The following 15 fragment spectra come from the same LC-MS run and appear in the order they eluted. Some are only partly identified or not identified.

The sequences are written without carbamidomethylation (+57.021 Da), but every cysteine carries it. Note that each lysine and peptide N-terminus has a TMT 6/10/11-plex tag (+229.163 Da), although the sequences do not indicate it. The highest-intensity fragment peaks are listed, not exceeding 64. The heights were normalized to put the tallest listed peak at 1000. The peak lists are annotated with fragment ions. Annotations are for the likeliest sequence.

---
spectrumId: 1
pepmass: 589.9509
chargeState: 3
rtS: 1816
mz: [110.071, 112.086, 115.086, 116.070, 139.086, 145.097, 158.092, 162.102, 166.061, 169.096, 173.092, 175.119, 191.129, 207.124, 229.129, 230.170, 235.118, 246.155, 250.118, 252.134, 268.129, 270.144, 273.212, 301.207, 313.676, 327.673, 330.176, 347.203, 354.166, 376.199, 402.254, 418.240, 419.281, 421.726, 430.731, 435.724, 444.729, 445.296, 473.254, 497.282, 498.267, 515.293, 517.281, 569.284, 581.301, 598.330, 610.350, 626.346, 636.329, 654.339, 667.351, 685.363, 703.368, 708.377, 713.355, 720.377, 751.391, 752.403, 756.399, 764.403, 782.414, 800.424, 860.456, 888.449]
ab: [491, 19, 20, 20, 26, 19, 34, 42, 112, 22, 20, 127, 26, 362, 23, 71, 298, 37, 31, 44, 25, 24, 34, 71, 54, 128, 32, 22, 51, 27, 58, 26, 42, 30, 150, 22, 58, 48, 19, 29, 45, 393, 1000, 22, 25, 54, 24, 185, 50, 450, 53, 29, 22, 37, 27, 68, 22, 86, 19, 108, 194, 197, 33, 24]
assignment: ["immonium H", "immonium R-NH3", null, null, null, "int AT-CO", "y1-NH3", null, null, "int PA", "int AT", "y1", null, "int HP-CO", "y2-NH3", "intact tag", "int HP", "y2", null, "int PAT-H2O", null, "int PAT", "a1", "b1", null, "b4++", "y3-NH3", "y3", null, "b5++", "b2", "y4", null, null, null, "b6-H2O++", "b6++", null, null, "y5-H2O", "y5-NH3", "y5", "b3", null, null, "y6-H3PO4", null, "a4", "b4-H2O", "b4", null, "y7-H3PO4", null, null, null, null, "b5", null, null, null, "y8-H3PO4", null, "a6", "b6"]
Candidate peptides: {"ATDHPHPST[Phospho]PATAR": "95%"}

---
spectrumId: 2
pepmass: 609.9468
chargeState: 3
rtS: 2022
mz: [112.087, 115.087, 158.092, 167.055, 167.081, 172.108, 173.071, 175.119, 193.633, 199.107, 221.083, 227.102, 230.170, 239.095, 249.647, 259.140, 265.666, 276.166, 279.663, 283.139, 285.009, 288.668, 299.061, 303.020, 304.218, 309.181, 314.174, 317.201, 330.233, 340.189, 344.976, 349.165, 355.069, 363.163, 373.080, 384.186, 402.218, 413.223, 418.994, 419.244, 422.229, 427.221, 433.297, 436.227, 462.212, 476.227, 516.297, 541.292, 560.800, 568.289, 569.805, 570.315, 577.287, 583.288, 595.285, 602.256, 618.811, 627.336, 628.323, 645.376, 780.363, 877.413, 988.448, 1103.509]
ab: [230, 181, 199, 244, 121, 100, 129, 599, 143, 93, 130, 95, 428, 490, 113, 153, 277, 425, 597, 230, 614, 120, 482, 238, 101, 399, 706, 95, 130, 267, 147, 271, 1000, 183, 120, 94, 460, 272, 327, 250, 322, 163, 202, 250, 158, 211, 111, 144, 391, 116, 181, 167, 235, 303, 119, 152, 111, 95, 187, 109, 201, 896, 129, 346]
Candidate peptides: unknown

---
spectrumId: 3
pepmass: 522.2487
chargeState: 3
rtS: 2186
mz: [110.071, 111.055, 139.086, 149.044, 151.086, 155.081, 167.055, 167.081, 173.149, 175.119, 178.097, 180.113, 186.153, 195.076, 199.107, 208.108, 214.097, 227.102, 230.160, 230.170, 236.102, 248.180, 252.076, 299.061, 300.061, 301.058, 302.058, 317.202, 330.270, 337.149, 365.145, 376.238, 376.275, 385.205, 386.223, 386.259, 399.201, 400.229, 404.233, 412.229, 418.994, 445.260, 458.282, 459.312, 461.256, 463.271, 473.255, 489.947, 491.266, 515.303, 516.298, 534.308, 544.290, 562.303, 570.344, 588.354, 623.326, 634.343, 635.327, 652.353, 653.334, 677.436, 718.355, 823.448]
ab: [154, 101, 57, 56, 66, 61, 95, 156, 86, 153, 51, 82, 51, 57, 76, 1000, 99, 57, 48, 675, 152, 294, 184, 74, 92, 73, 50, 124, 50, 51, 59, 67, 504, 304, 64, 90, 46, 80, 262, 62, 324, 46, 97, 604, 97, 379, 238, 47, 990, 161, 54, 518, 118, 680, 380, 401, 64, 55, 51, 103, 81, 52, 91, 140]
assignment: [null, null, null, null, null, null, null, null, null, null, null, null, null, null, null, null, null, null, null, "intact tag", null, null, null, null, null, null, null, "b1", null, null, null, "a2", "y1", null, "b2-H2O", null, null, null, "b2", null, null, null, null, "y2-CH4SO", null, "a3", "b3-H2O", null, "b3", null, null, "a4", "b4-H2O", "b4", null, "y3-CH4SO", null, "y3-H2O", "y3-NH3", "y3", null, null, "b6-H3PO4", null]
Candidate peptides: {"SSSASS[Phospho]PEM[Oxidation]K": "85%", "SSSAS[Phospho]SPEM[Oxidation]K": "10%"}

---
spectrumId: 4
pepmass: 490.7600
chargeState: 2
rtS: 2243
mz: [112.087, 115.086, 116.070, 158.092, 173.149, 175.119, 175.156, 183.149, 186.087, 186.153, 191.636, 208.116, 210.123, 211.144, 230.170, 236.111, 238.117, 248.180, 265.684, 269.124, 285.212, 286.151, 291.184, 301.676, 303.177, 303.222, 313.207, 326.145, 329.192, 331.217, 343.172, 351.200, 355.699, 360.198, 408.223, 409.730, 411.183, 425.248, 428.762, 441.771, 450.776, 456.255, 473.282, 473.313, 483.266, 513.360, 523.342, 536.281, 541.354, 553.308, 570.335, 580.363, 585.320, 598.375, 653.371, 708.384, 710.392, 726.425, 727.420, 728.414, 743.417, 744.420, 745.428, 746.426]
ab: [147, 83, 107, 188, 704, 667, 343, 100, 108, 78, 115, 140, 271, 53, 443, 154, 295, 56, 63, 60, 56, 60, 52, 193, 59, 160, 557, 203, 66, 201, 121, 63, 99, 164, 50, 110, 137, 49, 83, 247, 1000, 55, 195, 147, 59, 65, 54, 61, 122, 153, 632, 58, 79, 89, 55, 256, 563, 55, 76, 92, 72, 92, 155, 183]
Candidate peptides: unknown

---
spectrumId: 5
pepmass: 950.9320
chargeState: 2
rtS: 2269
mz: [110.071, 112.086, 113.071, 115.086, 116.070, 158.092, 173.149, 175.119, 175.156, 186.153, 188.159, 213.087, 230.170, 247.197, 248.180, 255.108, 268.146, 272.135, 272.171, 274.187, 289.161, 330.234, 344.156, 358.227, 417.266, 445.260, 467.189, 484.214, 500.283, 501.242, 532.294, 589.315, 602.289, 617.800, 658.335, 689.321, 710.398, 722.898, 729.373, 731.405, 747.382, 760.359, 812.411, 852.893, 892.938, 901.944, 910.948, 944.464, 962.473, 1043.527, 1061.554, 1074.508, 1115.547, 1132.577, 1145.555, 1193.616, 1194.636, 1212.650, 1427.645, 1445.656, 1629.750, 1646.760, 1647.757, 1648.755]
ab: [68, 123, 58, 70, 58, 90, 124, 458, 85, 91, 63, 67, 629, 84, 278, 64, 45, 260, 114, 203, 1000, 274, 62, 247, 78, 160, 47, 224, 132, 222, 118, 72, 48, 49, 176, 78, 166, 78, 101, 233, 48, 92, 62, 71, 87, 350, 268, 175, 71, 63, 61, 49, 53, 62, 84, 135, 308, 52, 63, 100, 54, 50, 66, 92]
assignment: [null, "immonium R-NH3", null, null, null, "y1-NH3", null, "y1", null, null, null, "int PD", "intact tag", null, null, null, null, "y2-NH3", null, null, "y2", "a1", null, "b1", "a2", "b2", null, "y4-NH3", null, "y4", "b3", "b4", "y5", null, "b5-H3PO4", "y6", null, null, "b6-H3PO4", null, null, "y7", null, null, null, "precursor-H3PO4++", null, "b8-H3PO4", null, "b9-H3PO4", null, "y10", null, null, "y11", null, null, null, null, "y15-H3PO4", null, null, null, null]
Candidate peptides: {"QSSGS[Phospho]ATNVASTPDNR": "95%"}

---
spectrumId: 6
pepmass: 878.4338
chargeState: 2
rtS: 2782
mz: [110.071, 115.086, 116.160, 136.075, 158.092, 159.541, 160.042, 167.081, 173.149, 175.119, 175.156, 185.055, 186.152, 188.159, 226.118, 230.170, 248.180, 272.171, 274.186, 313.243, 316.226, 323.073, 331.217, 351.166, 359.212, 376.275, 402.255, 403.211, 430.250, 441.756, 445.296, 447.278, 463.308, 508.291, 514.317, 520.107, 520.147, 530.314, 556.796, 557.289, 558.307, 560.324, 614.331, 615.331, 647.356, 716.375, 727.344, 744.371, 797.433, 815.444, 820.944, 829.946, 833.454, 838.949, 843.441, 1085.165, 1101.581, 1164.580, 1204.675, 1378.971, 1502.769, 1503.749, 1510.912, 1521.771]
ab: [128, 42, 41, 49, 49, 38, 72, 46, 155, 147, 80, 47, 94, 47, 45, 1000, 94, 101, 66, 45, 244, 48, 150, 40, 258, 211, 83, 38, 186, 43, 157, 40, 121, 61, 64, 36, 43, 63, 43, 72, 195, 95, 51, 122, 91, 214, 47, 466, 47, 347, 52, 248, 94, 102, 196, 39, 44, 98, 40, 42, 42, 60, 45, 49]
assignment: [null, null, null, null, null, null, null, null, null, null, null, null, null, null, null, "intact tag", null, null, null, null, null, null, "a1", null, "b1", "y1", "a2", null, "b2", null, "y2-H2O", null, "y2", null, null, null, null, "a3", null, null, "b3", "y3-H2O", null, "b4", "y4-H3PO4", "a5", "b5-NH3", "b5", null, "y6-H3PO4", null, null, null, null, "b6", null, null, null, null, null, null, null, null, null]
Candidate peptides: {"EAQGEVPAS[Phospho]DSK": "85%", "EAQGEVPASDS[Phospho]K": "15%"}

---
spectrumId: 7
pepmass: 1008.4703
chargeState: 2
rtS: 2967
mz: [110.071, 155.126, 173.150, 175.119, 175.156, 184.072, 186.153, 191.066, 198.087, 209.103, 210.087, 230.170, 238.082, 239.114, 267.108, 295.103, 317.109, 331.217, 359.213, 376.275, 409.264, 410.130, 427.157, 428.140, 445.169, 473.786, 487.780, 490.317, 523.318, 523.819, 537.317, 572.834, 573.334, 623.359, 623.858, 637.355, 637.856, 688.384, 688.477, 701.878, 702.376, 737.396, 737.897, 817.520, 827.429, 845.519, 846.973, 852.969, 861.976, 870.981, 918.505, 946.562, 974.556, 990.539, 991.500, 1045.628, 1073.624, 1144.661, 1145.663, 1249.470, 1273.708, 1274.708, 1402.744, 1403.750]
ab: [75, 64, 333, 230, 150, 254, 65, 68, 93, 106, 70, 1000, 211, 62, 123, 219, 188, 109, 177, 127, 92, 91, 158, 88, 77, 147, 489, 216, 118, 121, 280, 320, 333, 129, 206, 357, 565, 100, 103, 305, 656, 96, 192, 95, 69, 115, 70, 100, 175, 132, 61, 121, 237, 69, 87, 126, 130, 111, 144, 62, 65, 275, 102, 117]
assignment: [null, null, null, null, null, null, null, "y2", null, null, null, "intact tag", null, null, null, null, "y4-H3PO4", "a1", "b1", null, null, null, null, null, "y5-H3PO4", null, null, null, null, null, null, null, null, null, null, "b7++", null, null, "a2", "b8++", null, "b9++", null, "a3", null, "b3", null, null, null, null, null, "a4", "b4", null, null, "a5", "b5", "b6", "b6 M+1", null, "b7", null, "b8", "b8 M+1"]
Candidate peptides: {"EKEEVAEEAQS[Phospho]GGD": "90%"}

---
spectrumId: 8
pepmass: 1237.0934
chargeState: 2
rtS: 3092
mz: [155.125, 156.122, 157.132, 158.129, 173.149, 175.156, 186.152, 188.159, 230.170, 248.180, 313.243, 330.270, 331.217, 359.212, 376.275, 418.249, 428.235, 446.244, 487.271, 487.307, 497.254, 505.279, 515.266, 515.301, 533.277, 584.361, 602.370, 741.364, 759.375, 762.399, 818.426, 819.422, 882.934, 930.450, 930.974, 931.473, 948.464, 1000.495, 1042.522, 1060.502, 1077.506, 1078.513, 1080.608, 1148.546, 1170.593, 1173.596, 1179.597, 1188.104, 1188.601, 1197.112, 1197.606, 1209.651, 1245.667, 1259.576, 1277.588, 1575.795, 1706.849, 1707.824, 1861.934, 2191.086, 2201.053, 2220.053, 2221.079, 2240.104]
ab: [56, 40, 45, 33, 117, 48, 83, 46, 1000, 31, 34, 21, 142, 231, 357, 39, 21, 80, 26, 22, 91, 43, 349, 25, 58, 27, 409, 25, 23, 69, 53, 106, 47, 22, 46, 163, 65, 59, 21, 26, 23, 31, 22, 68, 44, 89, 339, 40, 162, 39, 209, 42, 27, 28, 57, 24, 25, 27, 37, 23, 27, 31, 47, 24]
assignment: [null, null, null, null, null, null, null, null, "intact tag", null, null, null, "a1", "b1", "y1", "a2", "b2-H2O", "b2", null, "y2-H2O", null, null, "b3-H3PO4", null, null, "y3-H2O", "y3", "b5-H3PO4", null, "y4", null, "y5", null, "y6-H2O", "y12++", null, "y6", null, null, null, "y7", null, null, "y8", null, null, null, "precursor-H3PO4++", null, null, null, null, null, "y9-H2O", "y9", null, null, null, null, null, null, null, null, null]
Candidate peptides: {"ESS[Phospho]PEKEAEEGCPEK": "99%"}

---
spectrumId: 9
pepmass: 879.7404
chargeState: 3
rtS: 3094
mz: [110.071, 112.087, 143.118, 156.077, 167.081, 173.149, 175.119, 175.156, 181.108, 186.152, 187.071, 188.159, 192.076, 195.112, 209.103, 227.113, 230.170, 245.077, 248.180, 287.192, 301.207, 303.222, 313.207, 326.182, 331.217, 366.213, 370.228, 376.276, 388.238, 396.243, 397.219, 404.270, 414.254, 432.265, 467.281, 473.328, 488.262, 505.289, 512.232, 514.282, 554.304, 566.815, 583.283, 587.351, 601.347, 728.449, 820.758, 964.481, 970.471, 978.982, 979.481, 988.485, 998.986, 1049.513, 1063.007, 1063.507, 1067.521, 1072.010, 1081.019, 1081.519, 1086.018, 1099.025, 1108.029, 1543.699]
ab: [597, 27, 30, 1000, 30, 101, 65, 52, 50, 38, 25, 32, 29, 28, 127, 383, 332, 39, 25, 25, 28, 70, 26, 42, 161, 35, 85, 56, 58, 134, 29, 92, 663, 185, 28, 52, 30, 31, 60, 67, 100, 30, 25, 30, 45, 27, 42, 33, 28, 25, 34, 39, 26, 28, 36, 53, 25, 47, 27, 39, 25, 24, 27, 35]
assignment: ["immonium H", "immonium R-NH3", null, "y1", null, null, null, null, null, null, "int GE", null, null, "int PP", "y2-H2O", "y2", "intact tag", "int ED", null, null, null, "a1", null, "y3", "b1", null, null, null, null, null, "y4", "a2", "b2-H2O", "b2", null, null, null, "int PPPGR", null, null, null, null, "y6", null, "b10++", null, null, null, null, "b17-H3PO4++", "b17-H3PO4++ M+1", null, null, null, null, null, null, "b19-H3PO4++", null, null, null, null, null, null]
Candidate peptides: {"TTPPPGRPPAPSS[Phospho]EEEDGEAVAH": "50%", "TTPPPGRPPAPS[Phospho]SEEEDGEAVAH": "40%"}

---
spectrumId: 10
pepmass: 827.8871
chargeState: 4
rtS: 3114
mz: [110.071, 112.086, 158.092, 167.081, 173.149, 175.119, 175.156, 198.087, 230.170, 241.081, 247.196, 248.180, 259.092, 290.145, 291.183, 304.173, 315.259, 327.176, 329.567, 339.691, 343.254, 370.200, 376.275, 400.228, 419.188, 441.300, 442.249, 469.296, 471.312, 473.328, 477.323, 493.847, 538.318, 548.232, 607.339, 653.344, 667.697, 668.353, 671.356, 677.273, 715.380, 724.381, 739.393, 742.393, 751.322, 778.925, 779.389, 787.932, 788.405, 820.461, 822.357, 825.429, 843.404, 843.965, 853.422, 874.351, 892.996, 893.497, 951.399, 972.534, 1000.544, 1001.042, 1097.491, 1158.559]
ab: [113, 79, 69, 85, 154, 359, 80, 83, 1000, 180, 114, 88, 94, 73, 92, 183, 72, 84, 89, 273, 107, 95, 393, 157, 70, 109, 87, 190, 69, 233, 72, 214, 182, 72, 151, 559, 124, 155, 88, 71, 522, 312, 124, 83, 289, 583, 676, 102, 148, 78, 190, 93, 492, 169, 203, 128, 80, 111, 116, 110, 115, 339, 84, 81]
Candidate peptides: not identified

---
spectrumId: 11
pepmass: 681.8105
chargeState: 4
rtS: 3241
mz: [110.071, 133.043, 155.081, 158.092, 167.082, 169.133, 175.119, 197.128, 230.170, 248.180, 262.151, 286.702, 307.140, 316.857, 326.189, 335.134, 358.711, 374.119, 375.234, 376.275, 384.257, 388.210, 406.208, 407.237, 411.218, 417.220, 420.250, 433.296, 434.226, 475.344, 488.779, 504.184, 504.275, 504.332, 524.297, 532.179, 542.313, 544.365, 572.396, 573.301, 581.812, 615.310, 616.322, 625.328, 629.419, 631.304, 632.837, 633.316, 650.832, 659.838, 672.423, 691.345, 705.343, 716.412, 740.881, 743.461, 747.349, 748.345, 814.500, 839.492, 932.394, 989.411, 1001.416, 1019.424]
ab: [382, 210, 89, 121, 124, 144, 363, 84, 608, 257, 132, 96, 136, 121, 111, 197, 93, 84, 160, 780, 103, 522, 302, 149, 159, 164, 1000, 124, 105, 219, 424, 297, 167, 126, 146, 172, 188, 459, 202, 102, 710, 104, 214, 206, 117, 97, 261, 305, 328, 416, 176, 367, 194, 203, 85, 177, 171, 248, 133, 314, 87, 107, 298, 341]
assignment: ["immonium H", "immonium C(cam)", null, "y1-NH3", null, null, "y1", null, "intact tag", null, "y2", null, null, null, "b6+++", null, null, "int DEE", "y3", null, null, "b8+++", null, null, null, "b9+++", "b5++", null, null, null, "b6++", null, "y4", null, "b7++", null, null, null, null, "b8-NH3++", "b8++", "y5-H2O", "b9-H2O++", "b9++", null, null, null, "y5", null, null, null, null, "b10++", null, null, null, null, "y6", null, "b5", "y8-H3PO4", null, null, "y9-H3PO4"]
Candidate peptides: {"RLPQDHADSCVVSS[Phospho]DDEELSR": "70%", "RLPQDHADSCVVS[Phospho]SDDEELSR": "25%"}

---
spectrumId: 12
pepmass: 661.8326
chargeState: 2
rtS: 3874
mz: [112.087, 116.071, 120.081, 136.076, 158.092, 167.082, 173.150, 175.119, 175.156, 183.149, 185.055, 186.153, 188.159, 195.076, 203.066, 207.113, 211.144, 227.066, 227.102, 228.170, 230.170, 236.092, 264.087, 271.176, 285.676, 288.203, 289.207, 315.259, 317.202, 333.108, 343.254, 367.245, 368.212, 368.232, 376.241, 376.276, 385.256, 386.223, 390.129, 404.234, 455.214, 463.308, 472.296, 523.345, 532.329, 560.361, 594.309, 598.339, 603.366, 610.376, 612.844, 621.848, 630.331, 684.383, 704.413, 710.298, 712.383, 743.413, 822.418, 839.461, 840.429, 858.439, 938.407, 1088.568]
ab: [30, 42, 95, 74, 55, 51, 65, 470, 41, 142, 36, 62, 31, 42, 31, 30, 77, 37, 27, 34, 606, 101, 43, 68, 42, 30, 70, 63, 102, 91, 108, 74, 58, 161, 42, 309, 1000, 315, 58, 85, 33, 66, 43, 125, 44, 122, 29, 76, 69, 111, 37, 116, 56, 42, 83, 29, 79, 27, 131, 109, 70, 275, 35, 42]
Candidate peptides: not identified

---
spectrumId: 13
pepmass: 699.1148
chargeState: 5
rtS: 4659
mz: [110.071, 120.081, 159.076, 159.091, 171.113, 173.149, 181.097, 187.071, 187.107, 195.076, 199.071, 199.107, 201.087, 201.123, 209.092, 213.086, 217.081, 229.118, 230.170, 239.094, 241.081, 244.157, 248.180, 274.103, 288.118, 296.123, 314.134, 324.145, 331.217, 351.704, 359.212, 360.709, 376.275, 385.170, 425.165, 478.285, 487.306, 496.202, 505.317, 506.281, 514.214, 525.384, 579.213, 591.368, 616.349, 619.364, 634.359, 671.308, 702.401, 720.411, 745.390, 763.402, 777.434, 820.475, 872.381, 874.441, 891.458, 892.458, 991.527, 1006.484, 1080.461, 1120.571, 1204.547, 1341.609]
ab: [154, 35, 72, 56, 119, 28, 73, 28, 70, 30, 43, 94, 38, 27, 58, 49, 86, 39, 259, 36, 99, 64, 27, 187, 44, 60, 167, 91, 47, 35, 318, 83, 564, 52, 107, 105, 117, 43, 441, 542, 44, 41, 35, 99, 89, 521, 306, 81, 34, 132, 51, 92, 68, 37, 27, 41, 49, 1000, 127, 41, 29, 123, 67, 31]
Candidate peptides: no peptide assigned

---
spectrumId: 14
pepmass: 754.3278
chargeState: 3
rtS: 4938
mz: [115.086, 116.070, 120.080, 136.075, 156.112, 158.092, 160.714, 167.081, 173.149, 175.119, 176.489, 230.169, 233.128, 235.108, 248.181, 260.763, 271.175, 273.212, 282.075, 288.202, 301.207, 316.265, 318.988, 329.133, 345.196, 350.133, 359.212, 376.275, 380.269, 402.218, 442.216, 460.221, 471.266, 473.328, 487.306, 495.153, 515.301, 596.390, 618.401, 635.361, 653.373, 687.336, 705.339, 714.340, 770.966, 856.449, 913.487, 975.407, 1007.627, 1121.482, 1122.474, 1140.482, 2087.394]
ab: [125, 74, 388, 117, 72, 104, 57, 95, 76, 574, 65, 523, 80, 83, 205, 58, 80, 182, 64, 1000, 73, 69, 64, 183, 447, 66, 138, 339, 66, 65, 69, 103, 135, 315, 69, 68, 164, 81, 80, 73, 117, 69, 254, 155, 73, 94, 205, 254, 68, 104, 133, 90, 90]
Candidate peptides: unknown

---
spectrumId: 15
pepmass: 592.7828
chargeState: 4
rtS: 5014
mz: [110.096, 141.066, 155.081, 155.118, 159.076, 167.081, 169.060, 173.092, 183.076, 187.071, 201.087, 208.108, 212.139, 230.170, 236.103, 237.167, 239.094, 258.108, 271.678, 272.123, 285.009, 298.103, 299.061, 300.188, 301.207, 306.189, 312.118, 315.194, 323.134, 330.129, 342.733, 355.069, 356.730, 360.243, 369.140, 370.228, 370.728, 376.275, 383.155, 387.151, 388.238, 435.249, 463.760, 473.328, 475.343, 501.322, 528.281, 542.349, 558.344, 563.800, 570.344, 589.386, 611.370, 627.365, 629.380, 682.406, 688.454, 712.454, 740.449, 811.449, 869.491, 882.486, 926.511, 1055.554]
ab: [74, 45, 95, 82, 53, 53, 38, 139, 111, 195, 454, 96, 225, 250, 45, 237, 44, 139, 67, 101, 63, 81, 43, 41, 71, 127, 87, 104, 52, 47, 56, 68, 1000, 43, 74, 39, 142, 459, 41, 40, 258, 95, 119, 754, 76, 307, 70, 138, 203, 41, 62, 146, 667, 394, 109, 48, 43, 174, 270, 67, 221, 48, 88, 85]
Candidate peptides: none found

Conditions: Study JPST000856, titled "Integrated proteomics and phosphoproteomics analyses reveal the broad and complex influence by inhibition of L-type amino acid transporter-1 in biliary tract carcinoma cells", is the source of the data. The biological material was derived from Homo sapiens. Sample details: strain: KKU-055; material: biliary tract cancer cells; extract: IMAC phosphopeptide enrichment. The enzyme used for digestion was trypsin. Spectrometer: Q Exactive.